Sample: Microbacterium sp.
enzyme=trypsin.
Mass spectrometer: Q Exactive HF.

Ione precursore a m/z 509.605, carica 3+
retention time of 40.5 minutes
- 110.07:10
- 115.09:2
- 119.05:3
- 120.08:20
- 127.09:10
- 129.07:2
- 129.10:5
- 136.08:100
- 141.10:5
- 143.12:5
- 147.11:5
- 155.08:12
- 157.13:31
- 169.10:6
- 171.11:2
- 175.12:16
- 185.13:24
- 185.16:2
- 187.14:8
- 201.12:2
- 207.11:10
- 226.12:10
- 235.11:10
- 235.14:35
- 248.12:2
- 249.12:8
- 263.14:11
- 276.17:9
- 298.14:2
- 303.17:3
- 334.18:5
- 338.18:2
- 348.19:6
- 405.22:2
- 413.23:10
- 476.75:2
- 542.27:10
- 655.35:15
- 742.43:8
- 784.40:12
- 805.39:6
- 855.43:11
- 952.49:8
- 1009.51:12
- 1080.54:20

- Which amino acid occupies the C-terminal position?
  Arginine (R).

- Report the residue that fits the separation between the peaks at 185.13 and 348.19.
  Taking the difference yields 163.06, in agreement with tyrosine (Y), residue mass 163.06.

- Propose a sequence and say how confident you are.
  IAYVAGPAELEHTR
Probability: 0.99

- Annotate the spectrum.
  175.12 is y1 +R; 276.17 is y2 +T; 413.23 is y3 +H; 542.27 is y4 +E; 655.35 is y5 +L; 784.40 is y6 +E; 855.43 is y7 +A; 952.49 is y8 +P; 476.75 is y8^2+; 1009.51 is y9 +G; 1080.54 is y10 +A; 185.13 is b2 +IA; 348.19 is b3 +Y; 157.13 is a2; 127.09 is int(GP-CO); 129.07 is int(AG); 141.10 is int(PA-CO); 143.12 is int(VA-CO); 155.08 is int(GP); 169.10 is int(PA); 171.11 is int(VA); 207.11 is int(AY-CO); 226.12 is int(AGP); 235.11 is int(AY); 235.14 is int(YV-CO); 263.14 is int(YV); 298.14 is int(PAE); 334.18 is int(AYV); 405.22 is int(AYVA); 110.07 is Imm-H; 136.08 is Imm-Y